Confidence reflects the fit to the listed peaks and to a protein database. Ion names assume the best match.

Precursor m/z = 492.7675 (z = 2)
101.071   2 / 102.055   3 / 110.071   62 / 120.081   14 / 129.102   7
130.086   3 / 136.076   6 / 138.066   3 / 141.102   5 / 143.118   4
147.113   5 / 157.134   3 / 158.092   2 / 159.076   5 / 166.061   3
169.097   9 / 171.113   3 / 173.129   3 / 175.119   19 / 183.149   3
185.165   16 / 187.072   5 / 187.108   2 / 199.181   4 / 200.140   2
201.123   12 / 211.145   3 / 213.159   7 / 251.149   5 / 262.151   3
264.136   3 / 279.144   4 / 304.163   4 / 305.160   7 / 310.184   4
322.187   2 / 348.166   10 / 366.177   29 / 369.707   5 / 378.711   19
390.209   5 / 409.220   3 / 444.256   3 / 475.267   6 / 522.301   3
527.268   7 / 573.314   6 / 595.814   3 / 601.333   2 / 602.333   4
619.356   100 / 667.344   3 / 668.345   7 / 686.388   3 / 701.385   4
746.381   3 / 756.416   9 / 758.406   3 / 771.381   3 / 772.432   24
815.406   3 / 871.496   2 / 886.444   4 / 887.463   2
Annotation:
m/z 110.071: Imm-H
m/z 120.081: Imm-F
m/z 158.092: y1-NH3
m/z 175.119: y1
m/z 183.149: internal PI-CO
m/z 201.123: a2
m/z 211.145: internal PI
m/z 251.149: internal IH
m/z 262.151: y2
m/z 310.184: y5++
m/z 348.166: b3-H2O
m/z 366.177: b3
m/z 369.707: y6-H2O++
m/z 378.711: y6++
m/z 409.220: y3
m/z 522.301: y4
m/z 602.333: y5-NH3
m/z 619.356: y5
m/z 756.416: y6
Sequences that fit:
#1 DIHPIFSR [99%]
Modified residues: none | Calculated mass: 983.5189 Da | Share of listed intensity explained: 59% | Bonds covered: 6 of 7 | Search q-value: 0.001 | Measured neutral mass: 983.520 Da

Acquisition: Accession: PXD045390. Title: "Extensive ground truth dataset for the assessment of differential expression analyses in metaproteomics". A ground-truth metaproteomics dataset built to benchmark statistical methods for differential protein abundance. Six microbes were grown in biological quadruplicate under one or two conditions (temperature, light, medium, or closely related strains) and their peptides were mixed at defined ratios into three background matrices (mouse feces, sterile corn root, gnotobiotic mouse feces), giving 13 mixes of different complexity in quadruplicate; pure cultures were also measured. Enzyme used for proteolysis: trypsin. Tandem mass spectra were obtained on Orbitrap Exploris 480 by means of HCD fragmentation.